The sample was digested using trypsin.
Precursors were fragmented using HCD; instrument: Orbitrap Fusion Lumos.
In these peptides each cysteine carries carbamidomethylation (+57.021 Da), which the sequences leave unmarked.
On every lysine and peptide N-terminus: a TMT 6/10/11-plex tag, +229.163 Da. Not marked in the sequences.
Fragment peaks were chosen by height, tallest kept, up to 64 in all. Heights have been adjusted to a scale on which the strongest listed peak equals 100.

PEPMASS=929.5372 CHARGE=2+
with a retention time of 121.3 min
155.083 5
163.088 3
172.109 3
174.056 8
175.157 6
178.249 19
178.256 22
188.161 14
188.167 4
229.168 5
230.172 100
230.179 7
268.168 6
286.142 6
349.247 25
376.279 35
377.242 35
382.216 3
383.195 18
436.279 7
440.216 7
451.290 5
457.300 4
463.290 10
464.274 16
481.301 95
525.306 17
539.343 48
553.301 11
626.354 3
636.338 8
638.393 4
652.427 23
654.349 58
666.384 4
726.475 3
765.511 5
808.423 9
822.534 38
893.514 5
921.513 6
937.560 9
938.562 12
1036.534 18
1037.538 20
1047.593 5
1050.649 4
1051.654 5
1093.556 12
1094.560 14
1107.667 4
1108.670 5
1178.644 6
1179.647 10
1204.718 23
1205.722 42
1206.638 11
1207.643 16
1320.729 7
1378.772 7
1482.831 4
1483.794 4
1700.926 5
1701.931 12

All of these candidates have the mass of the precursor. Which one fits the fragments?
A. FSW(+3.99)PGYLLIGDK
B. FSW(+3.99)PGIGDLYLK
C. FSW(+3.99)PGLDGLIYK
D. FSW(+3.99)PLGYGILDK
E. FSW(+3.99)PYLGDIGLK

Final answer: C, FSW(+3.99)PGLDGLIYK.

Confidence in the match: probable, 90%
Annotation: [(376.28, "y1"), (539.34, "y2"), (652.43, "y3"), (765.51, "y4"), (822.53, "y5"), (937.56, "y6"), (1050.65, "y7"), (1107.67, "y8"), (1204.72, "y9"), (377.24, "b1"), (464.27, "b2"), (654.35, "b3"), (808.42, "b5"), (921.51, "b6"), (1036.53, "b7"), (1093.56, "b8"), (1206.64, "b9"), (636.34, "b3-H2O"), (349.25, "a1"), (436.28, "a2"), (626.35, "a3"), (893.51, "a6"), (1178.64, "a9"), (155.08, "int. PG"), (268.17, "int. PGL"), (286.14, "int. GLD"), (383.20, "int. PGLD"), (440.22, "int. PGLDG"), (553.30, "int. PGLDGL"), (230.17, "intact tag"), (1037.54, "b7+i"), (1051.65, "y7+i"), (1094.56, "b8+i")]